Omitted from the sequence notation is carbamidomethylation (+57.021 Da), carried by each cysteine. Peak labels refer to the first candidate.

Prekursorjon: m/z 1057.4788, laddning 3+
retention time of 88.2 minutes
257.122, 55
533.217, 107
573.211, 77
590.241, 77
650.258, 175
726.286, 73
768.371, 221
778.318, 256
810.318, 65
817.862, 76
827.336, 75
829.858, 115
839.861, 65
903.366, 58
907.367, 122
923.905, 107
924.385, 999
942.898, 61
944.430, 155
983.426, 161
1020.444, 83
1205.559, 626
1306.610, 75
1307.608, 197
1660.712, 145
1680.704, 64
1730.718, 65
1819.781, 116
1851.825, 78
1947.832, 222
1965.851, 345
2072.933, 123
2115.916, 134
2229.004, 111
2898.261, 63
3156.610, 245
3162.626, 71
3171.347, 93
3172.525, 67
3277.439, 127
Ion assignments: 726.286 is y5, 827.336 is y6, 924.385 is y7, 1205.559 is y10, 1306.610 is y11, 533.217 is b5, 590.241 is b6, 944.430 is b10, 1965.851 is b19, 257.122 is y2-H2O, 907.367 is y7-NH3, 1020.444 is y8-NH3, 573.211 is b6-NH3, 1660.712 is b17-H2O, 1947.832 is b19-H2O, 2115.916 is b21-H2O, 2229.004 is b22-H2O, 650.258 is internal PTCQY, 778.318 is internal PTCQYQ
Candidate: GMVMNGPGTVTCSLDGTWTPALPTCQYQQ
Conf.: probable
Elemental formula: C134H208N36O45S4
Mass error: +5.3 ppm
Explained intensity: 64%
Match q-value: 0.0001
Source protein: Sushi, von Willebrand factor type A, EGF and pentraxin domain-containing protein 1-like (si:ch73-217n20.1, A0A674E0J9)
Location: 439-467
Measured neutral mass: 3169.415 Da
Order taken from the database: G1-N5, P7-V10, T11-W18, P20-L22, C25-Q29

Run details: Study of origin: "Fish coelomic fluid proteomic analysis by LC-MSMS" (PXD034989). Digestion enzyme: trypsin. The instrument used was timsTOF Pro.